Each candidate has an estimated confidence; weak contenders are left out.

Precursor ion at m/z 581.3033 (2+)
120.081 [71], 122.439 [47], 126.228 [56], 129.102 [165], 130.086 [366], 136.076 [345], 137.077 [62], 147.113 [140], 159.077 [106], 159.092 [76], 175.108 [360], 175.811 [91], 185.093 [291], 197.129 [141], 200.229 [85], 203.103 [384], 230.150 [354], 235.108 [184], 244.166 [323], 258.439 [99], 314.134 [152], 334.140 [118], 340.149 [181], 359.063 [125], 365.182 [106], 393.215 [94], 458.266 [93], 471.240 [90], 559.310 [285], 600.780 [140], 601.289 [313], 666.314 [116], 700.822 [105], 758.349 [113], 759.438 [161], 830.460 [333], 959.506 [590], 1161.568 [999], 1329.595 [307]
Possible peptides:
* TTEASITDVPK, confident, 99%
PTMs: none
Chemical formula: C49H84N12O20
Precursor mass error: -0.4 ppm
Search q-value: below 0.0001
Organism: Trichoplusia ni
Order not fixed by the main ion series: S5-I6, D8-V9
Matched peaks:
m/z 147.113: y1
m/z 244.166: y2
m/z 458.266: y4
m/z 559.310: y5
m/z 759.438: y7
m/z 830.460: y8
m/z 959.506: y9
m/z 203.103: b2
m/z 129.102: y1-H2O
m/z 130.086: y1-NH3
m/z 185.093: b2-H2O
m/z 314.134: b3-H2O
m/z 175.108: a2
m/z 159.077: AS internal
m/z 197.129: VP internal

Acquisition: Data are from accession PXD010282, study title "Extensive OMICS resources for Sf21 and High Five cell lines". The study's record names Spodoptera frugiperda and Trichoplusia ni. Recorded for this sample: strain: High Five; material: cells; extract: tryptic peptides, high pH reversed-phase prefractionated; method: MaxQuant Andromeda peak list, HCD FTMS. Digestion of the proteins employed trypsin. Processing: isotope clusters collapsed and converted to charge 1; other peaks left as measured.